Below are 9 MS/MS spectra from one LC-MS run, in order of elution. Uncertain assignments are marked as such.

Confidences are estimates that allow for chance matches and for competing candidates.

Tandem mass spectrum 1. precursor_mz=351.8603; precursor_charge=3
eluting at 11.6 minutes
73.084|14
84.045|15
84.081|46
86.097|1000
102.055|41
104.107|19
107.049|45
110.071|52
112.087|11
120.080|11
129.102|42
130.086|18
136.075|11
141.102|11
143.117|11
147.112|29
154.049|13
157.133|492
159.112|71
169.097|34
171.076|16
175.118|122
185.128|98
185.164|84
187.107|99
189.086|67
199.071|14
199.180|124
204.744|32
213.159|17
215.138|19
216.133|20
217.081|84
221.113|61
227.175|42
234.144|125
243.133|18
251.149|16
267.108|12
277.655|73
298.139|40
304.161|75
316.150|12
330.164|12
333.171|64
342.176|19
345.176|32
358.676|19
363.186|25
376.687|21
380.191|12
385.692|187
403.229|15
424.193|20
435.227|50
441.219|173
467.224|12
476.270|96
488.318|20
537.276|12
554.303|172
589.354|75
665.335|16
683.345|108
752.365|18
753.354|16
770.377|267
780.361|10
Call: ALVSQ(deam)LHER
P(correct): 99%
Could also be: none
Modified residues: deamidation on Q5; Chemical formula: C45H76N14O15
Peak annotations: y1 (175.12), y2 (304.16), y3 (441.22), y3++ (221.11), y4 (554.30), y4++ (277.66), y5 (683.35), y5++ (342.18), y6 (770.38), y6++ (385.69), y7++ (435.23), b2 (185.13), y3-NH3 (424.19), y4-NH3 (537.28), y5-H2O (665.34), y5-H2O++ (333.17), y6-H2O (752.37), y6-NH3 (753.35), y6-H2O++ (376.69), a2 (157.13), VS-CO internal (159.11), VS-H2O internal (169.10), LV-CO internal (185.16), VS internal (187.11), SQ(deam)-CO internal (189.09), SQ(deam)-H2O internal (199.07), LV internal (213.16), Q(deam)L-CO internal (215.14), SQ(deam) internal (217.08), Q(deam)L internal (243.13), LH internal (251.15), HE internal (267.11), VSQ(deam)-H2O internal (298.14), VSQ(deam) internal (316.15), SQ(deam)L internal (330.16), Q(deam)LH internal (380.19), SQ(deam)LH internal (467.22), Imm-E-H2O (84.05), Imm-L/I (86.10), Imm-E (102.06), Imm-H (110.07), Imm-R-NH3 (112.09)

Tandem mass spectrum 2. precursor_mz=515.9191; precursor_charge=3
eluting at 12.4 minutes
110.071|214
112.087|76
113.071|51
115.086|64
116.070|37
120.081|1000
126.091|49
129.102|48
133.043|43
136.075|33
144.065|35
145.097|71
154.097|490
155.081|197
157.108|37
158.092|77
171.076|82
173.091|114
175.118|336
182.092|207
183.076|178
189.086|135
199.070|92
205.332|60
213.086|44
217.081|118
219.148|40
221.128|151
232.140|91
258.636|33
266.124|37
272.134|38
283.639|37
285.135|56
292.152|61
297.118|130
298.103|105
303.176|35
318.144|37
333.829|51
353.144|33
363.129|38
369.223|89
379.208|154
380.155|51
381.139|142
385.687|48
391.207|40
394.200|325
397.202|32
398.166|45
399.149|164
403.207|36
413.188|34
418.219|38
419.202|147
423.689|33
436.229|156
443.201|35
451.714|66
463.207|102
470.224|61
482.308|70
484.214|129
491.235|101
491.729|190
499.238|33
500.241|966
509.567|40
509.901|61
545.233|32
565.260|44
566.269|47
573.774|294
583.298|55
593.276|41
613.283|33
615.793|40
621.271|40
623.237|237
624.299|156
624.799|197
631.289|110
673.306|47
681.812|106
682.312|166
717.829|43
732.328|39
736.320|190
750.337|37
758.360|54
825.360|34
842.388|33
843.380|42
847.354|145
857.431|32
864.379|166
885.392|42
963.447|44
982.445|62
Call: (ac)-KGAHFVQLC(cam)C(cam)QR
P(correct): 70%
Could also be: something else - 30%
Peak annotations: y1 (175.12), y2 (303.18), y3 (463.21), y4 (623.24), y5 (736.32), y6 (864.38), y7 (963.45), b4 (436.23), b5 (583.30), b5++ (292.15), y1-H2O (157.11), y1-NH3 (158.09), y6-NH3 (847.35), b4-H2O (418.22), b4-NH3 (419.20), b5-NH3 (566.27), b5-NH3++ (283.64), b7-NH3++ (397.20), b10-H2O++ (613.28), GAH internal (266.12), Imm-H (110.07), Imm-R-NH3 (112.09), Imm-F (120.08), Imm-C(cam) (133.04)

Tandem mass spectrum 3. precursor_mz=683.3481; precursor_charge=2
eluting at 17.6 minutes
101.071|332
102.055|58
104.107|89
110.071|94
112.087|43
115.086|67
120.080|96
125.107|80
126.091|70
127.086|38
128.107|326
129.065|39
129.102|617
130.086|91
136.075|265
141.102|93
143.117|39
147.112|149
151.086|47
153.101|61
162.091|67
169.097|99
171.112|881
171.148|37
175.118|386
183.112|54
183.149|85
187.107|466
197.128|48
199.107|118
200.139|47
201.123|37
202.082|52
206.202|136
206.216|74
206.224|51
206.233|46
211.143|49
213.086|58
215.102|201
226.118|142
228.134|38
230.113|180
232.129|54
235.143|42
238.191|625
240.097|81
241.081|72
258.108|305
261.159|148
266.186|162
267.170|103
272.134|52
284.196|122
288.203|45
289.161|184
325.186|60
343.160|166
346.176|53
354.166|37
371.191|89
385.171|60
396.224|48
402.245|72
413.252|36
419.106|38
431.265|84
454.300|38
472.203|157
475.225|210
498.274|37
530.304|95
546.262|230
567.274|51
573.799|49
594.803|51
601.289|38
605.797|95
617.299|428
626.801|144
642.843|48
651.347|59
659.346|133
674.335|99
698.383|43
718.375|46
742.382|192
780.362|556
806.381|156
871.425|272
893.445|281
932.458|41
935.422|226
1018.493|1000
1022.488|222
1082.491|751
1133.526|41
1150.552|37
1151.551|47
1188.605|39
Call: (ac)-IKFEM(ox)EQNLR
P(correct): 75%
Could also be: something else - 25%
Peak annotations: y1 (175.12), y2 (288.20), y3 (402.25), y4 (530.30), y5 (659.35), y6 (806.38), y7 (935.42), y8 (1082.49), y9++ (605.80), b2 (284.20), b3 (431.27), y6-CH4SO (742.38), y7-CH4SO (871.43), y8-CH4SO (1018.49), y9-CH4SO++ (573.80), b2-H2O (266.19), b2-NH3 (267.17), b3-H2O (413.25), a1 (128.11), precursor-CH4SO++ (651.35), precursor-H2O++ (674.34), Imm-Q (101.07), Imm-E (102.06), Imm-R-NH3 (112.09), Imm-F (120.08)

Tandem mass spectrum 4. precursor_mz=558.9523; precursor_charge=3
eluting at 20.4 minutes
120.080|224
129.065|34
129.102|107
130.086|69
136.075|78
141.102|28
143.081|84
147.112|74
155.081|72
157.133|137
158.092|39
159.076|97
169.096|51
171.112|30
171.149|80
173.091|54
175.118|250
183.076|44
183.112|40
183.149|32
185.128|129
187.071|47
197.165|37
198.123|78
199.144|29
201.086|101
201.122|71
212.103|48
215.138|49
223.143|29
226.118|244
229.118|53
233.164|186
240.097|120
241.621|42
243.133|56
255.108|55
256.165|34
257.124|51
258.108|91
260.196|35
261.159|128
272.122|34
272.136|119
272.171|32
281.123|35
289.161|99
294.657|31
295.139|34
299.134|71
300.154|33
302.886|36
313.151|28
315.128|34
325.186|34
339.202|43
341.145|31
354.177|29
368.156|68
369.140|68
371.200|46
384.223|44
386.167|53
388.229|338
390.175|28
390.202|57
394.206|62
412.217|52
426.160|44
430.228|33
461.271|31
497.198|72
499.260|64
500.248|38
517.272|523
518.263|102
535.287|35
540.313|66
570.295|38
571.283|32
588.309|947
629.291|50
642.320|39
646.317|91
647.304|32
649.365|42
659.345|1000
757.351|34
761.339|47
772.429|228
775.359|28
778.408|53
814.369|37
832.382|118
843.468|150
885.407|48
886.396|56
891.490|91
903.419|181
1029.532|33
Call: FLEQQN(deam)AALAAEVNR
P(correct): 90%
Could also be: FLEQQ(deam)NAALAAEVNR - 5%
Modified residues: deamidation on N6; Chemical formula: C72H115N21O25
Peak annotations under the best match: y1 (175.12), y2 (289.16), y3 (388.23), y4 (517.27), y5 (588.31), y5++ (294.66), y6 (659.35), y7 (772.43), y8 (843.47), y10 (1029.53), b2 (261.16), b3 (390.20), b4 (518.26), b5 (646.32), b6 (761.34), b7 (832.38), b8 (903.42), y1-NH3 (158.09), y2-NH3 (272.14), y3-NH3 (371.20), y4-H2O (499.26), y5-H2O (570.30), y5-NH3 (571.28), y6-NH3 (642.32), b4-H2O (500.25), b5-NH3 (629.29), b7-H2O (814.37), b8-H2O (885.41), b8-NH3 (886.40), a2 (233.16), AA internal (143.08), AL-CO internal (157.13), N(deam)A-CO internal (159.08), AE-CO internal (173.09), AE-H2O internal (183.08), AL internal (185.13), N(deam)A internal (187.07), AE internal (201.09), EV-CO internal (201.12), LE-CO internal (215.14), EV internal (229.12), EQ-H2O internal (240.10), LE internal (243.13), AAL internal (256.17), QQ internal (257.12), EQ internal (258.11), AAE internal (272.12), AEV internal (300.15), QN(deam)A internal (315.13), EQQ-H2O internal (368.16), EQQ internal (386.17), Imm-F (120.08)

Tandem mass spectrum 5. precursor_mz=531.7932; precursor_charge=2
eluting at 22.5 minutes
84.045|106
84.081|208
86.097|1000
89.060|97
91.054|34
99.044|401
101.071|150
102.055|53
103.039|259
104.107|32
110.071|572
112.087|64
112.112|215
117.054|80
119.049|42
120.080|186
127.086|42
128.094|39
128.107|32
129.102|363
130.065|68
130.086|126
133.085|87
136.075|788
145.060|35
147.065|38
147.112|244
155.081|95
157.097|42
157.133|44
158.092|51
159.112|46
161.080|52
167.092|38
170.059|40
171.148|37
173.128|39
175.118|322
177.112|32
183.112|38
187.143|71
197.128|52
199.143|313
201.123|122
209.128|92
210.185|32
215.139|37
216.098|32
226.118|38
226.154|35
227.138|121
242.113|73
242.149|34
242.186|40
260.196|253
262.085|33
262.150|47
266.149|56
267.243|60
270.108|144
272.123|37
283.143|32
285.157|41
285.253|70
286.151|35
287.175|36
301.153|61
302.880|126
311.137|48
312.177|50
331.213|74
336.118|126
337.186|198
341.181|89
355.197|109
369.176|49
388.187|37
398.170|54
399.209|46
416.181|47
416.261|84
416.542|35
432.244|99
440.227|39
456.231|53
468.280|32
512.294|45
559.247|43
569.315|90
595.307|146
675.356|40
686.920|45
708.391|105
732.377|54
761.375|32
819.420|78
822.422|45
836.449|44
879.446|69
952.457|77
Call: (+26)-ISQLYGDLK
P(correct): 90%
Could also be: none
Modified residues: an acetaldehyde adduct on the N-terminus
Peak annotations: y1 (147.11), y2 (260.20), y4 (432.24), y5 (595.31), y6 (708.39), y7 (836.45), b2 (227.14), b3 (355.20), b4 (468.28), y1-H2O (129.10), y1-NH3 (130.09), y2-H2O (242.19), y7-NH3 (819.42), b2-H2O (209.13), b3-H2O (337.19), a1 (112.11), a2 (199.14), YGD internal (336.12), Imm-Q-NH3 (84.05), Imm-K-NH3 (84.08), Imm-L/I (86.10), Imm-Q (101.07), Imm-Y (136.08)

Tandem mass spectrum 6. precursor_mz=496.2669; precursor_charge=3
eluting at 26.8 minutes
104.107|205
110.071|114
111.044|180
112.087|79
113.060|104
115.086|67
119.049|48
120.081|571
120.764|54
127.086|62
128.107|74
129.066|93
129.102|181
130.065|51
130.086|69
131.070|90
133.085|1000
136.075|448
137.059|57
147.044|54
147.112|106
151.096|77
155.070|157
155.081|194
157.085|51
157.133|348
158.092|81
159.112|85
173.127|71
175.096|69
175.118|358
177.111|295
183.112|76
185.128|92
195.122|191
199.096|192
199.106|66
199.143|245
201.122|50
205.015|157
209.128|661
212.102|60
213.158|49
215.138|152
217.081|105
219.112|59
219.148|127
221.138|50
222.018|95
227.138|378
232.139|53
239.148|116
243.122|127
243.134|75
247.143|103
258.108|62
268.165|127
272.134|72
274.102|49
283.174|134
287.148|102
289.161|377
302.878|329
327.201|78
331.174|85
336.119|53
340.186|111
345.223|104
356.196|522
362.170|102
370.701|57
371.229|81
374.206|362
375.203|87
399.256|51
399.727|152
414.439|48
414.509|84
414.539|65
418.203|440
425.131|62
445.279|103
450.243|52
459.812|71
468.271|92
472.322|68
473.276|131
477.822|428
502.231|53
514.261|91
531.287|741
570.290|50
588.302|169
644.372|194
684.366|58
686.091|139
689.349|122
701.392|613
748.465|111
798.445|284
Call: (+26)-VTFVDTPGIIENR
P(correct): 90%
Could also be: none
Modified residues: an acetaldehyde adduct on the N-terminus
Peak annotations: y1 (175.12), y2 (289.16), y3 (418.20), y4 (531.29), y5 (644.37), y6 (701.39), y7 (798.45), y7++ (399.73), b2 (227.14), b3 (374.21), b4 (473.28), b5 (588.30), b6 (689.35), y1-NH3 (158.09), y2-NH3 (272.13), y4-NH3 (514.26), y6-NH3 (684.37), b2-H2O (209.13), b3-H2O (356.20), b5-H2O (570.29), a2 (199.14), a4 (445.28), PG-CO internal (127.09), PG internal (155.08), TP internal (199.11), IE-CO internal (215.14), DT internal (217.08), FV-CO internal (219.15), IE internal (243.13), FV internal (247.14), PGI internal (268.17), FVD internal (362.17), Imm-R-NH3 (112.09), Imm-F (120.08)

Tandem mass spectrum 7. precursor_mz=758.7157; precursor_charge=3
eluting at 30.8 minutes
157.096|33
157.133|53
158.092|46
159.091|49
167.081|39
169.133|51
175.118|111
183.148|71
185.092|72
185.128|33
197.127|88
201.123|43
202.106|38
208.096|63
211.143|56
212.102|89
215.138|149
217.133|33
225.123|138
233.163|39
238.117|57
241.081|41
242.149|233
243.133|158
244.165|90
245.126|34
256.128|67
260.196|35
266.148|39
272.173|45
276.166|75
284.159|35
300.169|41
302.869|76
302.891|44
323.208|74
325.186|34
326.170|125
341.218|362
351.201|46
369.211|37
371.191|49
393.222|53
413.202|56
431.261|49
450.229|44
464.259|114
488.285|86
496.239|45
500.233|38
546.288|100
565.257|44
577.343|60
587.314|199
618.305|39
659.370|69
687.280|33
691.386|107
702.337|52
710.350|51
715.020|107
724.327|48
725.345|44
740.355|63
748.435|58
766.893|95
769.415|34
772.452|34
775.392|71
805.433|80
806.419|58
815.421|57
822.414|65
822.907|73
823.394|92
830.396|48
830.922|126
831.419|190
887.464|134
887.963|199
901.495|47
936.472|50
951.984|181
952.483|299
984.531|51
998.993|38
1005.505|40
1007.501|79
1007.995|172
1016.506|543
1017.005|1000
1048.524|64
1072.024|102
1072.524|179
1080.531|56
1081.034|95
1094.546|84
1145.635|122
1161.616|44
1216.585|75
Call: LQEEIQLREEAENNLAAFR isolated at M+1
P(correct): 80%
Could also be: LQEEIQ(deam)LREEAENNLAAFR - 10%
Peak annotations under the best match: y1 (175.12), y3 (393.22), y4 (464.26), y5 (577.34), y6 (691.39), y7 (805.43), y9 (1005.51), y12++ (710.35), y13++ (766.89), y14++ (830.92), y15++ (887.46), y16++ (951.98), y17++ (1016.51), y18++ (1080.53), b2 (242.15), b3 (371.19), b4 (500.23), y1-NH3 (158.09), y14-NH3++ (822.41), y17-H2O++ (1007.50), y17-NH3++ (1008.00), y18-NH3++ (1072.02), b2-NH3 (225.12), y14++ isotope (831.42), y15++ isotope (887.96), y16++ isotope (952.48), y17++ isotope (1017.01), y18-NH3++ isotope (1072.52), y18++ isotope (1081.03)

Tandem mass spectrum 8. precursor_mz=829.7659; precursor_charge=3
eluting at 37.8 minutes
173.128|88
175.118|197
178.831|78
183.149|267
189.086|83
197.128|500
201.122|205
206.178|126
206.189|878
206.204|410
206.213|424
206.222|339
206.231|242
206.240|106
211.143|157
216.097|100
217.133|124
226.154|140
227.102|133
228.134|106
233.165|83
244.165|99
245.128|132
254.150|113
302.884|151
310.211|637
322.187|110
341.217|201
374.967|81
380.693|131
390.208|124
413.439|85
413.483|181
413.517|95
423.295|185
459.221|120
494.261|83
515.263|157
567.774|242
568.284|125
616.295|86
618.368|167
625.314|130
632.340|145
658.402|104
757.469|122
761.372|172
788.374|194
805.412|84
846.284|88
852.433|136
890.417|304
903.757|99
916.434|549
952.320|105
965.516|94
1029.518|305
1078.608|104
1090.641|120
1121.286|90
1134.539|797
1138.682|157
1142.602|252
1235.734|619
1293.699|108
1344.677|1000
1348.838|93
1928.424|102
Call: HLGLM(ox)GYQLLPLPFEELESQR isolated at M+1
P(correct): 98%
Could also be: none
Modified residues: oxidation on M5; Chemical formula: C113H176N28O33S
Peak annotations: y1 (175.12), y3 (390.21), y5 (632.34), y6 (761.37), y7 (890.42), y9 (1134.54), y9++ (567.77), y11 (1344.68), b5 (568.28), b6 (625.31), b7 (788.37), b8 (916.43), b9 (1029.52), b9++ (515.26), b10 (1142.60), b8-CH4SO (852.43), b9-CH4SO (965.52), b10-CH4SO (1078.61), PFEEL internal (616.30)

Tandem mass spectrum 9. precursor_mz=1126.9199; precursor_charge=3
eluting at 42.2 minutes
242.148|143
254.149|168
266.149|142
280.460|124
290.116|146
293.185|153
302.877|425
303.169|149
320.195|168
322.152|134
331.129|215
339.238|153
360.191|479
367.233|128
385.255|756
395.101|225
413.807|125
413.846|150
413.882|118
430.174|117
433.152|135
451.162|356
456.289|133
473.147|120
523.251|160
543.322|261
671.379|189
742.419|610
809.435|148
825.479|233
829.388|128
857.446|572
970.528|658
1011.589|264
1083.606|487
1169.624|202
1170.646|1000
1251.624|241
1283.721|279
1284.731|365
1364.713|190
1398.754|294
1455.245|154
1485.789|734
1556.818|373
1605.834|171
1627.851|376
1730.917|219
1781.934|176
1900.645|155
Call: GLDIQKVAGTWYSLAM(ox)AASDISLLDAQSAPLR isolated at M+1
P(correct): 98%
Could also be: none
Modified residues: oxidation on M16; Chemical formula: C149H241N39O48S
Peak annotations: y3 (385.26), y4 (456.29), y5 (543.32), y6 (671.38), y7 (742.42), y8 (857.45), y9 (970.53), y10 (1083.61), y11 (1170.65), y12 (1283.72), y13 (1398.75), y14 (1485.79), y15 (1556.82), y16 (1627.85), b8 (825.48), b11 (1169.62), y18-CH4SO (1781.93), IQ internal (242.15), AM(ox)A internal (290.12), y12 isotope (1284.73)

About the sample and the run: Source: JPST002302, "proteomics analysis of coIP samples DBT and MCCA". The material is from Mus musculus. Sample details: genotype: wild type; treatment: anti-MCCA antibody pull-down. Digestion: trypsin. Instrument: Q Exactive, HCD.